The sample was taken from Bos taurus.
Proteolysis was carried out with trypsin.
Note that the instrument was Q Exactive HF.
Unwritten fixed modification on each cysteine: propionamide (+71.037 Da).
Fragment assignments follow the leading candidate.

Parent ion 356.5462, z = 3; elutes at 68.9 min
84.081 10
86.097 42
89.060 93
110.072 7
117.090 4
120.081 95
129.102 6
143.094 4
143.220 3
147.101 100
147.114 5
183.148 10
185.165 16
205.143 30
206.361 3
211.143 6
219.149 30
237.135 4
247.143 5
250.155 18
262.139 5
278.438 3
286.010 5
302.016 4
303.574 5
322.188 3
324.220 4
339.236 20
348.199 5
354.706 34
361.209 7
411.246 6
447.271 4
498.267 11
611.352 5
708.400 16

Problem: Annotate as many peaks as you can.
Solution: immonium F = 120.081 | immonium L/I = 86.097 | y6++ = 354.706 | a2 = 219.149 | y6 = 708.400 | y4 = 498.267 | internal LP-CO = 183.148 | immonium K-NH3 = 84.081 | immonium H = 110.072 | y3 = 361.209 | internal LP = 211.143 | y7++ = 411.246 | y1-H2O = 129.102 | y1 = 147.114 | y2 = 262.139 | b2 = 247.143 | y5 = 611.352 | internal HV = 237.135 | internal PLHV = 447.271

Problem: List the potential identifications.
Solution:
1. FVLPLHVDK (prob. 99%)